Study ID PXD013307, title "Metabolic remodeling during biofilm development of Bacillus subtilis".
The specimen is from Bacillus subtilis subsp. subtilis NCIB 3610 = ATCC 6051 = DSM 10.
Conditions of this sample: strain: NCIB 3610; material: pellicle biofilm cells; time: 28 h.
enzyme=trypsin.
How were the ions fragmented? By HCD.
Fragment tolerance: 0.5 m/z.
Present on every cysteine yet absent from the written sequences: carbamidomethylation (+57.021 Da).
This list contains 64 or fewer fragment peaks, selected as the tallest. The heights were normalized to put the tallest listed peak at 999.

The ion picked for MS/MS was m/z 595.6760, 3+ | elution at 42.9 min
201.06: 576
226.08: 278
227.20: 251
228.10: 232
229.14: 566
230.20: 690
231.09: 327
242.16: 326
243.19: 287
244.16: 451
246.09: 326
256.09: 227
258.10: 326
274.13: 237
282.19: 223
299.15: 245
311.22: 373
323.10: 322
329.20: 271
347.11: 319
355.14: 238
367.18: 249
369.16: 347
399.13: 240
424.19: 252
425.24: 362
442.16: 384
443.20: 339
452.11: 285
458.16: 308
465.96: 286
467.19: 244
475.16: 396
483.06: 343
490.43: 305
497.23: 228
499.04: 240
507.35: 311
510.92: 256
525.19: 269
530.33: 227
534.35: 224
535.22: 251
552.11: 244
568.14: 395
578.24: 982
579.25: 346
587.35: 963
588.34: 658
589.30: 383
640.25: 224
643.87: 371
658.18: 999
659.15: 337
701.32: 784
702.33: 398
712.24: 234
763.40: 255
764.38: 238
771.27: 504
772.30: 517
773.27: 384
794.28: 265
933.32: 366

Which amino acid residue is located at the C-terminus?
Lysine (K).

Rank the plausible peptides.
KLAETDLNQALIQSIK - 0.99

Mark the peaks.
242.16: b2 or y2-18, 347.11: y3, 424.19: b4-18, 442.16: b4, 475.16: y4, 507.35: b9^2+, 525.19: b5-18, 640.25: b6-18, 658.18: b6, 659.15: b6 iso1, 701.32: y6, 702.33: y6 iso1, 763.40: b14^2+ or y14-18^2+, 771.27: b7, 772.30: y7 or y14^2+

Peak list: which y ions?
y3, y4 and y6.

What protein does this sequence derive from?
Bis(5'-nucleosyl)-tetraphosphatase, symmetrical (yqeK, P54456), residues 143 to 158.